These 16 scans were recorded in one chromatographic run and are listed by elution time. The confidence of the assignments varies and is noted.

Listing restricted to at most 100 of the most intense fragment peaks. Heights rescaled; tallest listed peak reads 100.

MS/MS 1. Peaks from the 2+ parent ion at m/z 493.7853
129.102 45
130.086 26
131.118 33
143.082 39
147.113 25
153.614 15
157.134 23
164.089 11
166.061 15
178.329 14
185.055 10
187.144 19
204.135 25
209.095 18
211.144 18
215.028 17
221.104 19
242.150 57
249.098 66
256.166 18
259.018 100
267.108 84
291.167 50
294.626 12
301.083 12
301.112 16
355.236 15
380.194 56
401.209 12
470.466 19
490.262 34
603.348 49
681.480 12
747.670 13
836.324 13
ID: AALQIAQSGK
Probability correct: 98%
Mass error: +0.4 ppm
Matched intensity: 32%
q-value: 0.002
Interpreted peaks: 147.113 [y1], 204.135 [y2], 291.167 [y3], 490.262 [y5], 603.348 [y6], 143.082 [b2], 256.166 [b3], 129.102 [y1-H2O], 130.086 [y1-NH3], 355.236 [int(LQI)]

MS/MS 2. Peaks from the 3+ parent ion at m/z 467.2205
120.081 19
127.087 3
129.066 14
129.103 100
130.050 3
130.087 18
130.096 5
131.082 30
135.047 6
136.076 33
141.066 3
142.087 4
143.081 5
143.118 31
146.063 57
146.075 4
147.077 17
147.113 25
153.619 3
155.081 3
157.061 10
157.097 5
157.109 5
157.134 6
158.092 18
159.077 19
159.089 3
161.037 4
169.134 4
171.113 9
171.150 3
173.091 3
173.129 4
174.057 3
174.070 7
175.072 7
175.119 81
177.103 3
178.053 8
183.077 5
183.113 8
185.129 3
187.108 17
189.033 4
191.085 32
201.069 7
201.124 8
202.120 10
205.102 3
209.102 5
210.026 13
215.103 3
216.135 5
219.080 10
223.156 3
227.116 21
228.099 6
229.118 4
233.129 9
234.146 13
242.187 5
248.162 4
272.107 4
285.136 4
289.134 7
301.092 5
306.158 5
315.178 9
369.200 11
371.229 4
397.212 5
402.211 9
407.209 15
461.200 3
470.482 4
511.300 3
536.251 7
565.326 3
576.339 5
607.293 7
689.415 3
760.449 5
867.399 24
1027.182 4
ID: MSASRPYAETMR
Probability correct: 95%
Mass error: +0.9 ppm
Matched intensity: 30%
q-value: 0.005
Interpreted peaks: 175.119 [y1], 306.158 [y2], 407.209 [y3], 536.251 [y4], 607.293 [y5], 867.399 [y7], 219.080 [b2], 157.109 [y1-H2O], 158.092 [y1-NH3], 289.134 [y2-NH3], 201.069 [b2-H2O], 272.107 [b3-H2O], 191.085 [a2], 315.178 [int(ASR)], 402.211 [int(SASR)], 461.200 [int(PYAE)], 136.076 [imm Y]

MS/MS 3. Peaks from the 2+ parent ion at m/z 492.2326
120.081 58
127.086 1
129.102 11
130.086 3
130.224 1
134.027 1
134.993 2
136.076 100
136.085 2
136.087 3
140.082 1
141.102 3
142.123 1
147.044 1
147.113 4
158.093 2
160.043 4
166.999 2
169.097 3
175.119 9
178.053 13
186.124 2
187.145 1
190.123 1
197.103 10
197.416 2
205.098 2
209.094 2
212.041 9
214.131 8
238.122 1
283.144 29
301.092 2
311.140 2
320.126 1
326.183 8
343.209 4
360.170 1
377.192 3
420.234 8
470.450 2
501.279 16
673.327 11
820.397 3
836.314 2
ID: YFGDSAPAR
Probability correct: 75%
Interpreted peaks: 175.119 [y1], 343.209 [y3], 501.279 [y5], 673.327 [y7], 820.397 [y8], 311.140 [b2], 158.093 [y1-NH3], 326.183 [y3-NH3], 283.144 [a2], 141.102 [int(AP-CO)], 169.097 [int(AP)], 205.098 [int(FG)], 320.126 [int(FGD)], 120.081 [imm F], 136.076 [imm Y]

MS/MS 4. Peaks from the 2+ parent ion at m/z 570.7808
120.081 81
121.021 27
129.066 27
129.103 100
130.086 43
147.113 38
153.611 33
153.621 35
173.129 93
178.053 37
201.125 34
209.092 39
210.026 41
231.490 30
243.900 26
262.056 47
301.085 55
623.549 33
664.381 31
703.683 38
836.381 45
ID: not identified

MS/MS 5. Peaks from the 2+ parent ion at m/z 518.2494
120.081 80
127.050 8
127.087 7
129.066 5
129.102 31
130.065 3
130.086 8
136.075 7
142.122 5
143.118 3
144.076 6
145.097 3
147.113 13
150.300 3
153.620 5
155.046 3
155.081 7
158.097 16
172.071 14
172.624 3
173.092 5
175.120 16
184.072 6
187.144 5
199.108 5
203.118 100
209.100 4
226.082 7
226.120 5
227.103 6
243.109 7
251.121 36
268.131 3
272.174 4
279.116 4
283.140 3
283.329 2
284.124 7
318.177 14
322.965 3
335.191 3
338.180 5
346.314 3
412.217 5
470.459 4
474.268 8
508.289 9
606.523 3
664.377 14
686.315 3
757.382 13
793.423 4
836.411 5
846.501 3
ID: FMGPEGVGNK
Probability correct: 55%
Interpreted peaks: 147.113 [y1], 318.177 [y3], 474.268 [y5], 757.382 [y8], 279.116 [b2], 129.102 [y1-H2O], 130.086 [y1-NH3], 251.121 [a2], 284.124 [int(GPE)], 120.081 [imm F]

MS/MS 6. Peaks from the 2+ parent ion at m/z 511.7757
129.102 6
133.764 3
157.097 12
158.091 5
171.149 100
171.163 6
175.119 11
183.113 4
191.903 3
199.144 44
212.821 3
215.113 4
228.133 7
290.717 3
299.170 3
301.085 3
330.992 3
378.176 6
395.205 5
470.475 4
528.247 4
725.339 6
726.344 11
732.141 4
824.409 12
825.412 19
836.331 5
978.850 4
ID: VVVGAAMYGR
Probability correct: 65%
Interpreted peaks: 175.119 [y1], 395.205 [y3], 725.339 [y7], 824.409 [y8], 199.144 [b2], 158.091 [y1-NH3], 215.113 [y2-NH3], 378.176 [y3-NH3], 171.149 [a2], 129.102 [int(VG-CO)], 157.097 [int(VG)], 228.133 [int(VGA)], 299.170 [int(VGAA)]

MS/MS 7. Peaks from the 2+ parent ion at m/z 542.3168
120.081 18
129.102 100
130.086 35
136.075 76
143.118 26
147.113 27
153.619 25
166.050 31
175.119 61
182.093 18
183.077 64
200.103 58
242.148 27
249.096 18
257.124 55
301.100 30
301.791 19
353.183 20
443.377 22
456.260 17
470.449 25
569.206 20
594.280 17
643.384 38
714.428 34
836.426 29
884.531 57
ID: AQGLAAVQGIR
Probability correct: 90%
Mass error: -0.5 ppm
Matched intensity: 46%
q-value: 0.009
Protein match: Iron-sulfur cluster carrier protein (apbC, A0AAW7HXE8)
Interpreted peaks: 175.119 [y1], 643.384 [y6], 714.428 [y7], 884.531 [y9], 200.103 [b2], 257.124 [b3], 456.260 [y4-NH3], 182.093 [b2-H2O], 183.077 [b2-NH3], 353.183 [b4-NH3], 242.148 [int(GLA)]

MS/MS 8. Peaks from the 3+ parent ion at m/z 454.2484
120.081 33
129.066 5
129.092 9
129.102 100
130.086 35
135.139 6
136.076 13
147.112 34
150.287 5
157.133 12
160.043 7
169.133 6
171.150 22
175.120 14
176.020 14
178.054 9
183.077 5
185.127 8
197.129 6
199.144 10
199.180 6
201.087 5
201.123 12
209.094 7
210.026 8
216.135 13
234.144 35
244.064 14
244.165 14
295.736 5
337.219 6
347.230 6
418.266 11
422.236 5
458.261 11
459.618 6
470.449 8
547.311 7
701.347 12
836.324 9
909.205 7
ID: KLTDQDIEALSK
Probability correct: 99%
Mass error: -0.9 ppm
Matched intensity: 49%
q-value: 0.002
Interpreted peaks: 147.112 [y1], 234.144 [y2], 347.230 [y3], 418.266 [y4], 547.311 [y5], 458.261 [b4], 701.347 [b6], 129.102 [y1-H2O], 130.086 [y1-NH3], 216.135 [y2-H2O], 201.123 [y4-NH3^2+]

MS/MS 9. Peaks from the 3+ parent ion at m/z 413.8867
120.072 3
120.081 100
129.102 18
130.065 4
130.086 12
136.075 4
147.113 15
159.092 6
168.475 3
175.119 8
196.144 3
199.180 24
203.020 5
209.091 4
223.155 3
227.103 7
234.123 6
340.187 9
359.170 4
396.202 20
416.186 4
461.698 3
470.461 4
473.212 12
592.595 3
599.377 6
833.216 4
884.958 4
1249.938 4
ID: no confident match

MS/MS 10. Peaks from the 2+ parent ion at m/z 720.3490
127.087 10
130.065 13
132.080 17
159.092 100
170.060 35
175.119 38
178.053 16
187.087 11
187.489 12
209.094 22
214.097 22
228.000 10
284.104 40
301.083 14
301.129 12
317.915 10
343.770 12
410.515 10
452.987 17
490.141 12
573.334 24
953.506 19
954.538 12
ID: WNEGPPADLAVDR
Probability correct: 90%
Mass error: -0.4 ppm
Matched intensity: 48%
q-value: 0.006
Interpreted peaks: 175.119 [y1], 573.334 [y5], 953.506 [y9], 301.129 [b2], 284.104 [b2-NH3], 159.092 [imm W]

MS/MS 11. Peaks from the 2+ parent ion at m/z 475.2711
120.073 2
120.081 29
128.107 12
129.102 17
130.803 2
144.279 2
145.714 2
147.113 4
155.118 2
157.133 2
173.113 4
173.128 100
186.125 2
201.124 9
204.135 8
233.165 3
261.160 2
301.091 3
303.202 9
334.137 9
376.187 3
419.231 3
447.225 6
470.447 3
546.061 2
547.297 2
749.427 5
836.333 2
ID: TVADFLVGK
Probability correct: 65%
Interpreted peaks: 147.113 [y1], 204.135 [y2], 303.202 [y3], 749.427 [y7], 201.124 [b2], 129.102 [y1-H2O], 186.125 [y2-H2O], 173.128 [a2], 233.165 [int(FL-CO)], 261.160 [int(FL)], 376.187 [int(DFL)], 447.225 [int(ADFL)], 120.081 [imm F]

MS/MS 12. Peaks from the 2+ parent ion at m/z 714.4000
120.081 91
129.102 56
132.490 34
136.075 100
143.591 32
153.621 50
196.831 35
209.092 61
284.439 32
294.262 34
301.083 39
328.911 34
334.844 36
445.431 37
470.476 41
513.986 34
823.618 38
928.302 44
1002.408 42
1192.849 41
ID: no reliable match

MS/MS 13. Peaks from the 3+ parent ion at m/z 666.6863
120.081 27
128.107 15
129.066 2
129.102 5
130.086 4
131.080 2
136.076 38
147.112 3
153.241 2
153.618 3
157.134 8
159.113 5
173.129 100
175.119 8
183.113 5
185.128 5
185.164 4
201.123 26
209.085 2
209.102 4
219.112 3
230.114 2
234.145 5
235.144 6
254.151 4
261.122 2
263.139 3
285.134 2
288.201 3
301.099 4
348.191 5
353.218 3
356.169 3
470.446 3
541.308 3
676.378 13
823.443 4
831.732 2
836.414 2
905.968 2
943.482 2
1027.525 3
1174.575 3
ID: LAYVSVQQGTQFPYQLR
Probability correct: 90%
Mass error: +0.0 ppm
Matched intensity: 32%
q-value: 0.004
Interpreted peaks: 175.119 [y1], 288.201 [y2], 676.378 [y5], 823.443 [y6], 185.128 [b2], 348.191 [b3], 157.134 [a2], 120.081 [imm F], 136.076 [imm Y]

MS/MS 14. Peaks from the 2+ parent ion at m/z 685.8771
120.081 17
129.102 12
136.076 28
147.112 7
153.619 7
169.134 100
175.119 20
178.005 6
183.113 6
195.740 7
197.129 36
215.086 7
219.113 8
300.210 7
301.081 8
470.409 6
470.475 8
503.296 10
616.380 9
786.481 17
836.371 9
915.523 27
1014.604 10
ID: AGMPVEGLINTLR
Probability correct: 99%
Mass error: +0.6 ppm
Matched intensity: 25%
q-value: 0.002
Interpreted peaks: 175.119 [y1], 503.296 [y4], 616.380 [y5], 786.481 [y7], 915.523 [y8], 1014.604 [y9]

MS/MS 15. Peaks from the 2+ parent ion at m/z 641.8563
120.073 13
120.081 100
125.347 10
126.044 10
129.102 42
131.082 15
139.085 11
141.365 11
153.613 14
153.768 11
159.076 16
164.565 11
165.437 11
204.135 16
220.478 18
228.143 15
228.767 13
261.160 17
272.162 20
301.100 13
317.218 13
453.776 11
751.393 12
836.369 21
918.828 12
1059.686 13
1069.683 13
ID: TGLFLASFEIGK
Probability correct: 85%
Mass error: +0.9 ppm
Matched intensity: 49%
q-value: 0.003
Protein match: DUF1842 domain-containing protein (OB935_19620, A0AAW7I4W8)
Interpreted peaks: 204.135 [y2], 317.218 [y3], 751.393 [y7], 159.076 [b2], 272.162 [b3], 129.102 [y1-H2O], 131.082 [a2], 120.081 [imm F]

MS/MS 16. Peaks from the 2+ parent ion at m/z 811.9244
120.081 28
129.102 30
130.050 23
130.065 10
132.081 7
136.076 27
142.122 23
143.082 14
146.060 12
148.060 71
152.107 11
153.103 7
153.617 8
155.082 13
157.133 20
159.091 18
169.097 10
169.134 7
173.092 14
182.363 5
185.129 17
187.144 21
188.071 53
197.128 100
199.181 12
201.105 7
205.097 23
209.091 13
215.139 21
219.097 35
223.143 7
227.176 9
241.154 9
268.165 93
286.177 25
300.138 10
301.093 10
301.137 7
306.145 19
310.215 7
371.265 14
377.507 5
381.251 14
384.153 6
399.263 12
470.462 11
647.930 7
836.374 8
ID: LTALLDDFKATQTW
Probability correct: 80%
Interpreted peaks: 205.097 [y1], 306.145 [y2], 215.139 [b2], 286.177 [b3], 399.263 [b4], 197.128 [b2-H2O], 268.165 [b3-H2O], 381.251 [b4-H2O], 187.144 [a2], 371.265 [a4], 155.082 [int(TA-H2O)], 157.133 [int(AL-CO)], 173.092 [int(TA)], 185.129 [int(AL)], 199.181 [int(LL-CO)], 227.176 [int(LL)], 120.081 [imm F], 159.091 [imm W]

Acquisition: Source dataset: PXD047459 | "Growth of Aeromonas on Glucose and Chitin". The study covers Aeromonas bestiarum and Aeromonas rivuli. Two Aeromonas strains found in drinking water distribution systems were grown in biological triplicate shake flasks on M9 minimal medium with either glucose or amorphous chitin as the sole carbon (and, for chitin, nitrogen) source. Cell pellets and culture supernatants (secretome) were harvested at the growth plateau and analysed by label-free quantitative shotgun proteomics. The aim was to find the enzymes, transporters and pathways used to degrade and use chitin. Conditions of this sample: strain: DSM 13956; material: culture supernatant (secretome); medium: M9 minimal medium with amorphous chitin 0.5 g/L. Proteins were subjected to digestion with trypsin. Precursors were fragmented using HCD; instrument: Q Exactive HF.